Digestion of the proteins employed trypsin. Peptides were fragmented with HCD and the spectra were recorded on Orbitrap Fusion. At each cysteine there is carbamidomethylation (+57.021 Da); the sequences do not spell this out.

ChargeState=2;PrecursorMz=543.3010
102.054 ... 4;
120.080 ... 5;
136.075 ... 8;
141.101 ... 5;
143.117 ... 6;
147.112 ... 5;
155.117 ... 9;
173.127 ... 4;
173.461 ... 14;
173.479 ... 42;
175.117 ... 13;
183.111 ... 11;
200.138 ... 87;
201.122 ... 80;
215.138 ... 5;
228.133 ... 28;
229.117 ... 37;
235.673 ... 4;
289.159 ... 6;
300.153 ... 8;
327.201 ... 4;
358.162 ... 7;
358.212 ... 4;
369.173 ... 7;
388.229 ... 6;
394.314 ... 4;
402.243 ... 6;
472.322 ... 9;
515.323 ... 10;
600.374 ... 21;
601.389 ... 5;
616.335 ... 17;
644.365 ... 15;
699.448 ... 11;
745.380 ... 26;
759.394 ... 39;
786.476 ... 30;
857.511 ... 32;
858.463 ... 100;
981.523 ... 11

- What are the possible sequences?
  NIVDELLNR
ID confidence: 99%

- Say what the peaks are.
  102.05 (immonium E), 175.12 (y(1)), 200.14 (a(2)), 228.13 (b(2)), 289.16 (y(2)), 327.20 (b(3)), 402.24 (y(3)), 515.32 (y(4)), 644.37 (y(5)), 759.39 (y(6)), 858.46 (y(7))
Likely co-fragmented peptide: DLASVQALLR (2+), giving 229.12 (b(2)), 300.15 (b(3)), 472.32 (y(4)), 600.37 (y(5)), 699.45 (y(6)), 786.48 (y(7)), 857.51 (y(8))